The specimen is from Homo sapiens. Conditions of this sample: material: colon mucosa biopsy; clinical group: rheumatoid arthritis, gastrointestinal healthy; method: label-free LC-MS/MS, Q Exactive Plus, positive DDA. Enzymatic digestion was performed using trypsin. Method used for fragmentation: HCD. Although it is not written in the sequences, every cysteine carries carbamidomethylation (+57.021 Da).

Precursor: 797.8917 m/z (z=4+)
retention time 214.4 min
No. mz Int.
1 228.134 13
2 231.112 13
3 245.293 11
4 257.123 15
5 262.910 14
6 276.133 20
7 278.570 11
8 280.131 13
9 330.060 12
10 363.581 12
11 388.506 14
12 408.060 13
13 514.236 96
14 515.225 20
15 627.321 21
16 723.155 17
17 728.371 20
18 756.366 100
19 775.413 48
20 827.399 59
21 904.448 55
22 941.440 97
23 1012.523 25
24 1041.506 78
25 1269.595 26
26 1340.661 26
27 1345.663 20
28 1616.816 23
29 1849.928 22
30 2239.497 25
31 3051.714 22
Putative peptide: RQNDLEANVQFQQYLADLHEAETWIR isolated at M+1
Match confidence: medium
Measured neutral mass: 3187.538 Da (M+1 peak)
Fragment annotation:
775.413 y6
904.448 y7
1041.506 y8
1340.661 y11
1616.816 y13
514.236 b4
627.321 b5
756.366 b6
827.399 b7
941.440 b8
728.371 a6
228.134 internal-VQ
257.123 internal-QQ
276.133 internal-QF